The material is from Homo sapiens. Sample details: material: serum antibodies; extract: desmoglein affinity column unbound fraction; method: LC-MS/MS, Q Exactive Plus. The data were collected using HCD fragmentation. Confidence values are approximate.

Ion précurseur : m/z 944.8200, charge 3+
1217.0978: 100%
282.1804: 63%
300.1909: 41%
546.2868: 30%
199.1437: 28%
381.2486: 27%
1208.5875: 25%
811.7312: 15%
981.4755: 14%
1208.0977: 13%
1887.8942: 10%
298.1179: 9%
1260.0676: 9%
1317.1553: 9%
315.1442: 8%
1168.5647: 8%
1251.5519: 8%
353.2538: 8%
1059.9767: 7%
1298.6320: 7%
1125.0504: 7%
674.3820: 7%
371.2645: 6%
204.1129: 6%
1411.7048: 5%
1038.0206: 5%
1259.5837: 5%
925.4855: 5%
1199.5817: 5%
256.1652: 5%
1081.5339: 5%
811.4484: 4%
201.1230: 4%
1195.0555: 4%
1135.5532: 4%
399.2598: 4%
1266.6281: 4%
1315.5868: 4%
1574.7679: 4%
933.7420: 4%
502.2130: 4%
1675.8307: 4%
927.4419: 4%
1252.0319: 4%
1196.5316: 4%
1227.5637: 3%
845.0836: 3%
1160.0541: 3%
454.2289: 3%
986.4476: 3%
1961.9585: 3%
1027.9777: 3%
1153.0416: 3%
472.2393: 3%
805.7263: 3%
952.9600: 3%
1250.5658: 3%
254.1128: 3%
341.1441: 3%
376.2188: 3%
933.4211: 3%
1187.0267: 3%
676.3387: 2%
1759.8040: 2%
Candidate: VVTVPSSSLGTQTYIC(cam)NVNHKPSNTK isolated at M+1 [90%]
PTMs: carbamidomethylation on C16
Chemical formula: C121H199N35O41S
Theoretical neutral mass: 2830.4283 Da
Fragment assignments: y5+ at 546.2868, y6+ at 674.3820, y7+ at 811.4484, y8+ at 925.4855, y11+ at 1298.6320, y12+ at 1411.7048, y13+ at 1574.7679, y14+ at 1675.8307, y16++ at 952.9600, y17+ at 1961.9585, y17++ at 981.4755, y18++ at 1038.0206, y19++ at 1081.5339, y20++ at 1125.0504, y21++ at 1168.5647, y22++ at 1217.0978, y23++ at 1266.6281, y24++ at 1317.1553, b2+ at 199.1437, b3+ at 300.1909, b4+ at 399.2598, y16-NH3+ at 1887.8942, y21-NH3++ at 1160.0541, y22-H2O++ at 1208.0977, y22-NH3++ at 1208.5875, b3-H2O+ at 282.1804, b4-H2O+ at 381.2486, a4+ at 371.2645, int(VT) at 201.1230, int(PSSSL) at 472.2393